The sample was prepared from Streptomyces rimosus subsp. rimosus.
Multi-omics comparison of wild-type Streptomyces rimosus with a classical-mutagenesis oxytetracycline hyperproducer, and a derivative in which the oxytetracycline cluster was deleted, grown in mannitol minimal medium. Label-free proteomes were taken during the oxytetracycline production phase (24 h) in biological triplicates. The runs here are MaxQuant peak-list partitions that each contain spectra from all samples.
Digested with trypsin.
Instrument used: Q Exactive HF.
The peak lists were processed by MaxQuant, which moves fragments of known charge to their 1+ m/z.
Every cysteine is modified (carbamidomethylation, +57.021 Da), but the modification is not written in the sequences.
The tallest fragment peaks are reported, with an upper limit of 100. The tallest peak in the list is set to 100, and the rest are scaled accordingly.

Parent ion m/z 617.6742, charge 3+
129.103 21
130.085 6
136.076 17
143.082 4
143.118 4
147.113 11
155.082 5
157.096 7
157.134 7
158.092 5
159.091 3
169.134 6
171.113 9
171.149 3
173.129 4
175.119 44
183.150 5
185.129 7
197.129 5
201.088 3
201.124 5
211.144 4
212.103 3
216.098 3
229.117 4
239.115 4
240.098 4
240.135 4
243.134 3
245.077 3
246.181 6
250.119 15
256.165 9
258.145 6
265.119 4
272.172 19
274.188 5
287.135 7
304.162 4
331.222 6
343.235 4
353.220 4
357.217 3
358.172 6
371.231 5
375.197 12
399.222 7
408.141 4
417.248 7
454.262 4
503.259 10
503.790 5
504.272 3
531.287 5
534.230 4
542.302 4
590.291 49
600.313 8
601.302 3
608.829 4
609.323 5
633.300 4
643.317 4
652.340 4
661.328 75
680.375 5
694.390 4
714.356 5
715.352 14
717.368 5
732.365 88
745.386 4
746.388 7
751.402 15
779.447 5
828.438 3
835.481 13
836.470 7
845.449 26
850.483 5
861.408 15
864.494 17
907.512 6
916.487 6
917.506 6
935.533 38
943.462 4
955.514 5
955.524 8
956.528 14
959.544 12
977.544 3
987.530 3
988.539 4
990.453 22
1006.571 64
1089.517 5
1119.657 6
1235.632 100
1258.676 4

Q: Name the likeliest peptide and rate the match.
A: GVVVTHTGLAALAASQAER
Confidence: very high

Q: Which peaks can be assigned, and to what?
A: 732.365 = y7 | 661.328 = y6 | 1006.571 = b11 | 590.291 = y5 | 175.119 = y1 | 935.533 = b10 | 845.449 = y8 | 129.103 = a2 | 864.494 = b9 | 375.197 = y3 | 503.259 = y4 | 171.113 = int GL | 256.165 = b3 | 157.096 = b2 | 287.135 = y2-NH3 | 185.129 = int LA | 157.134 = int LA-CO | 916.487 = y9 | 1119.657 = b12 | 358.172 = y3-NH3 | 201.124 = int VT | 503.790 = b11^2+ | 158.092 = y1-NH3 | 714.356 = y7-H2O | 173.129 = int VT-CO | 694.390 = b7 | 143.118 = int GL-CO | 304.162 = y2 | 1258.676 = y13 | 643.317 = y6-H2O | 143.082 = int AA | 239.115 = int TH | 201.088 = int AE | 216.098 = int SQ | 987.530 = y10

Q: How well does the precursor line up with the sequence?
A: The calculated m/z is 617.6743, so the error is -0.1 ppm.

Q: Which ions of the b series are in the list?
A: b2, b3, b7, b9, b10, b11 and b12.

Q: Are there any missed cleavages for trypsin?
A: Zero missed sites.